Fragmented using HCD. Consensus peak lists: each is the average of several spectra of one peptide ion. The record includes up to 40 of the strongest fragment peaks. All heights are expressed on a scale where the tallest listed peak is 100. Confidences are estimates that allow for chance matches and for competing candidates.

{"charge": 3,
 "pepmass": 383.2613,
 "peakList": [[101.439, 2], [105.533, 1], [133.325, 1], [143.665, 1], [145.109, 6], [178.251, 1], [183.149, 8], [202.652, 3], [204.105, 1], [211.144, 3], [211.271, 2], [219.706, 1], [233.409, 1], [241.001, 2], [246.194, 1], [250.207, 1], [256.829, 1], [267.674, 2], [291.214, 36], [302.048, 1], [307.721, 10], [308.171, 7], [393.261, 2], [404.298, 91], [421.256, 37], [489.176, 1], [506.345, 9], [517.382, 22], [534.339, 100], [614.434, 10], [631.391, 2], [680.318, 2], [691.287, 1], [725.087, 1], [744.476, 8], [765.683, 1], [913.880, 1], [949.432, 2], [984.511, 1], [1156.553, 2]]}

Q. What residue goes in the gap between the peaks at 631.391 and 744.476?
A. The interval measures 113.085 and matches leucine or isoleucine (L/I), residue mass 113.084.

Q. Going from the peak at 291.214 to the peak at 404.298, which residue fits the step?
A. A residue mass of 113.084, that of leucine or isoleucine (L/I), matches the observed gap of 113.084.

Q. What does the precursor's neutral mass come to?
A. 1146.762 Da, from (m/z − 1.00728) × 3.

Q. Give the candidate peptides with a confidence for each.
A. (itraq4)-LYIPLIK(itraq4)
Match probability: 0.98

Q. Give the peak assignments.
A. 145.109 (tag ion), 183.149 (internal IP-CO), 202.652 (y2 2+), 211.144 (internal IP), 291.214 (y1), 307.721 (y4 2+), 393.261 (a2), 404.298 (y2), 421.256 (b2), 506.345 (a3), 517.382 (y3), 534.339 (b3), 614.434 (y4), 631.391 (b4), 744.476 (b5)

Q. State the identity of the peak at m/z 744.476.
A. m/z 744.476: b5, the first 5 residues (LYIPL), charge 1+.

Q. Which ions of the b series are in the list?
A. b2, b3, b4 and b5.